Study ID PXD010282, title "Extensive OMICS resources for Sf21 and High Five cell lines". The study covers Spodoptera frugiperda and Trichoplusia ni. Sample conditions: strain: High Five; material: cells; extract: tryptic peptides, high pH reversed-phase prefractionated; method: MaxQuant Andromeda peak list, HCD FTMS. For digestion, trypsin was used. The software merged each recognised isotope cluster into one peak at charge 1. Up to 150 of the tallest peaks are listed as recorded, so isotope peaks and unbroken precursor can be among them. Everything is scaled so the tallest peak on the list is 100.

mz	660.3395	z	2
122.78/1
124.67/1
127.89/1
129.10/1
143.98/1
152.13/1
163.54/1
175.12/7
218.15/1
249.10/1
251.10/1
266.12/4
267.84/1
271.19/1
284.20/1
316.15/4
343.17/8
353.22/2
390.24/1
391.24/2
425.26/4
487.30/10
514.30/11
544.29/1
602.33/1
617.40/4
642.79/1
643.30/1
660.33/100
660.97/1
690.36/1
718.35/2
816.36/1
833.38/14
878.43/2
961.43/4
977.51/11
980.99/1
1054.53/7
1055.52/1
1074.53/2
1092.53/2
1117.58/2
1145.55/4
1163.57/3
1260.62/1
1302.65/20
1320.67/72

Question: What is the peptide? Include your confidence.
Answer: RADVFEDQLAR (99%)

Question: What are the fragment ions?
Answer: 175.12 y1, 487.30 y4, 602.33 y5, 878.43 y7, 977.51 y8, 1092.53 y9, 1163.57 y10, 343.17 b3, 718.35 b6, 833.38 b7, 961.43 b8, 1074.53 b9, 1145.55 b10, 816.36 b7-NH3, 690.36 a6

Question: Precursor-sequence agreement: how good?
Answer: The deviation from the calculated m/z of 660.3388 is +1.1 ppm.

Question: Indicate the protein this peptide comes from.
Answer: PAN2-PAN3 deadenylation complex subunit PAN3 (LOC118277554, A0A2H1V790, Spodoptera frugiperda), residues 493 to 503; it is shared, with other genes numbering 1.

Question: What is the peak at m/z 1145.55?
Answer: Identity of m/z 1145.55: b10 - the first 10 residues (RADVFEDQLA), charge 1+.

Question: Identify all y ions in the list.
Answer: y1, y4, y5, y7, y8, y9 and y10.